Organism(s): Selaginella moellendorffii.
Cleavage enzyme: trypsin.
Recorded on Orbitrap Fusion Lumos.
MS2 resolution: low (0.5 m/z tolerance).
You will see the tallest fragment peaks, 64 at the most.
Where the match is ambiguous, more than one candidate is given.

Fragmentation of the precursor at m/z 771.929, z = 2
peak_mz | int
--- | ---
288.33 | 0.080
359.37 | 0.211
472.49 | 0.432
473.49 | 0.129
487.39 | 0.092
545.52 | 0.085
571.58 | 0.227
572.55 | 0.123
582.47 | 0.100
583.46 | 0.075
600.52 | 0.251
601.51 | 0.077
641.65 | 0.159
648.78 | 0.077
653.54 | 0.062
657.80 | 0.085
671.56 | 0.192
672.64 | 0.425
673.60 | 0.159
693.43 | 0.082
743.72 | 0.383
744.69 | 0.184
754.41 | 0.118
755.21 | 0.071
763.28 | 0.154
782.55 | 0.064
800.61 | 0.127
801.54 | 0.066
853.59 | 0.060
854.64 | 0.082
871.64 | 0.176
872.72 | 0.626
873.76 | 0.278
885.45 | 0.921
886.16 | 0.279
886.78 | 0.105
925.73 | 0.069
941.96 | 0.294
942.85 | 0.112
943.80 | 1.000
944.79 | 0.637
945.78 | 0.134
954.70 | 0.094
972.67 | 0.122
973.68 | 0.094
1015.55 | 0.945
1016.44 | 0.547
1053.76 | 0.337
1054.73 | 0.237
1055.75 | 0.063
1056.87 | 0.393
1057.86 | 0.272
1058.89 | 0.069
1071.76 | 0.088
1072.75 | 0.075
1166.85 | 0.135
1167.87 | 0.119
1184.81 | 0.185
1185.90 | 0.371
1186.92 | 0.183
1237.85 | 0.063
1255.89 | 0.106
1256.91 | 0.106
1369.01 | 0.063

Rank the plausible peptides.
ASAQEIAEATVLALR - confident, 99%

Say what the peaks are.
288.33 = y2 +LR | 359.37 = y3 +A | 472.49 = y4 +L | 571.58 = y5 +V | 672.64 = y6 +T | 743.72 = y7 +A | 872.72 = y8 +E | 943.80 = y9 +A | 1056.87 = y10 +I | 1185.90 = y11 +E | 657.80 = y12^2 +Q | 487.39 = b5 | 600.52 = b6 +I | 671.56 = b7 +A | 800.61 = b8 +E | 871.64 = b9 +A | 972.67 = b10 +T | 1071.76 = b11 +V | 1184.81 = b12 +L | 1255.89 = b13 +A | 1369.01 = b14 +L | 925.73 = y9-H2O | 648.78 = y12-H2O^2 | 582.47 = b6-H2O | 653.54 = b7-H2O | 782.55 = b8-H2O | 853.59 = b9-H2O | 954.70 = b10-H2O | 1053.76 = b11-H2O | 1166.85 = b12-H2O | 1237.85 = b13-H2O | 854.64 = b9-NH3 or y8-H2O | 763.28 = precursor-H2O^2 | 473.49 = y4 M+1 | 601.51 = b6 M+1 | 673.60 = y6 M+1 | 744.69 = y7 M+1 | 801.54 = b8 M+1 | 873.76 = y8 M+1 | 944.79 = y9 M+1 | 973.68 = b10 M+1 | 1057.86 = y10 M+1 | 1072.75 = b11 M+1 | 1167.87 = b12-H2O M+1 | 1186.92 = y11 M+1 | 1256.91 = b13 M+1

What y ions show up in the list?
y2, y3, y4, y5, y6, y7, y8, y9, y10, y11 and y12.

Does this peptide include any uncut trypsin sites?
Count: 0.

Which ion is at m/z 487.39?
The peak at m/z 487.39 is b5: the first 5 residues (ASAQE), charge 1+.